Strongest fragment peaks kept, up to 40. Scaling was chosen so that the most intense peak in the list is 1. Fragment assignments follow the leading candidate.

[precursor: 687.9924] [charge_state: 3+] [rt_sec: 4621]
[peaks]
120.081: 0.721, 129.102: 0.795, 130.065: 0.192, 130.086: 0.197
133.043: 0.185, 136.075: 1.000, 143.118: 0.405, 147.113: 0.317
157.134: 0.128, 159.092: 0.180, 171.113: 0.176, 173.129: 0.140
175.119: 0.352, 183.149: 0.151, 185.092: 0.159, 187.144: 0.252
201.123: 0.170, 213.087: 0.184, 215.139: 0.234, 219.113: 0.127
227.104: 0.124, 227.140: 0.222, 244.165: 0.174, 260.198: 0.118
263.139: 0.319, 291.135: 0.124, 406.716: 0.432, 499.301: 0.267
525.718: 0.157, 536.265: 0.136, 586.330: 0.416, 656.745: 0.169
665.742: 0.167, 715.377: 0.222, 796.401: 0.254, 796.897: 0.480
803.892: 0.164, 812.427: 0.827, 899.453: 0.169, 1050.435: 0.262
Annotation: 175.119 y1+; 499.301 y4+; 586.330 y5+; 715.377 y6+; 812.427 y7+; 406.716 y7++; 899.453 y8+; 291.135 b2+; 1050.435 b8+; 525.718 b8++; 803.892 y14-H2O++; 263.139 a2+; 173.129 internal-LS-CO; 185.092 internal-SP; 201.123 internal-LS; 227.104 internal-PE; 120.081 imm(F); 136.075 imm(Y); 159.092 imm(W)
Top hit: (+26)-TYFSHWSDLSPESPQVR (likely, 80%)
Neutral mass: 2060.955 Da

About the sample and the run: Sampled organism(s): Dicentrarchus labrax. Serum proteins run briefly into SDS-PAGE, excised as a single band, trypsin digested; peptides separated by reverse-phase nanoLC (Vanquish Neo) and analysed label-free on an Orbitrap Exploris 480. enzyme=trypsin. Acquisition was done on Orbitrap Exploris 480.